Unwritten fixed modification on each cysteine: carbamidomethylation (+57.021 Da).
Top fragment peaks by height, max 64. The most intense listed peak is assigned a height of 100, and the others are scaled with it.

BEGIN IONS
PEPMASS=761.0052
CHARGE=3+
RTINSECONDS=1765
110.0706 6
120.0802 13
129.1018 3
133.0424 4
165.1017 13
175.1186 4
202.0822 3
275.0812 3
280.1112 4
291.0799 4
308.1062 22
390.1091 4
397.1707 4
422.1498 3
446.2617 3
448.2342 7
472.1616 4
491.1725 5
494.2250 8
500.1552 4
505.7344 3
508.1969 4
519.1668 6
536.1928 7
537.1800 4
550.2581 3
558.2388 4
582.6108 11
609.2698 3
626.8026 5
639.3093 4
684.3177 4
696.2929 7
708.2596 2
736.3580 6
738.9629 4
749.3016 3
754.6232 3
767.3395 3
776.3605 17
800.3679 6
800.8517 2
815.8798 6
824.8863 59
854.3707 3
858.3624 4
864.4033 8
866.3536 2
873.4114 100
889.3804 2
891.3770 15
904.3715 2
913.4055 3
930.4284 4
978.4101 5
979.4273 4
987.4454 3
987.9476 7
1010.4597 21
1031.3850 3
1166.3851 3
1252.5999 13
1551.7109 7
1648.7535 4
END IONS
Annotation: 446.2617 [y4], 913.4055 [y8], 1010.4597 [y9 +P], 505.7344 [y9^2], 1252.5999 [y12 +GGK], 626.8026 [y12^2], 684.3177 [y13^2 +D], 1551.7109 [y15 +PS], 776.3605 [y15^2], 1648.7535 [y16 +P], 824.8863 [y16^2], 873.4114 [y17^2 +P], 930.4284 [y18^2 +N], 987.4454 [y19^2 +N], 308.1062 [b2 +FC], 422.1498 [b3 +N], 536.1928 [b4 +N], 129.1018 [y1-18], 736.3580 [y7-17], 815.8798 [y16-18^2], 864.4033 [y17-18^2], 519.1668 [b4-17], 280.1112 [a2], 508.1969 [a4], 275.0812 [int CN], 397.1707 [int PPSD], 494.2250 [int PPPSD], 120.0802 [imm F], 133.0424 [imm C(cam)], 987.9476 [y19^2 iso1]
Top hit: FCNNPPPSDGGKPCSGYGLEK
Confidence in the match: 99%
Molecular formula: C97H145N27O33S2; Monoisotopic mass: 2279.9940 Da; Precursor mass error: -0.1 ppm; Explained intensity: 69%; Bonds covered: 10 of 20; Taxon: Lepeophtheirus salmonis; Neutral mass: 2279.994 Da

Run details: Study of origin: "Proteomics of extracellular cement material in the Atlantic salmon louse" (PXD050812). The sample was obtained from Lepeophtheirus salmonis. Cement dissected from adult female lice, SDS-PAGE with colloidal Coomassie, 100 kDa band excised, in-gel reduction, alkylation and trypsin digestion; nanoLC C18 Orbitrap Eclipse with FAIMS, DDA. Experimental condition: material: cement (egg string material); time: adult female; extract: SDS-PAGE gel band at 100 kDa. Digested with trypsin. Note that the data were acquired on Orbitrap Eclipse with HCD fragmentation.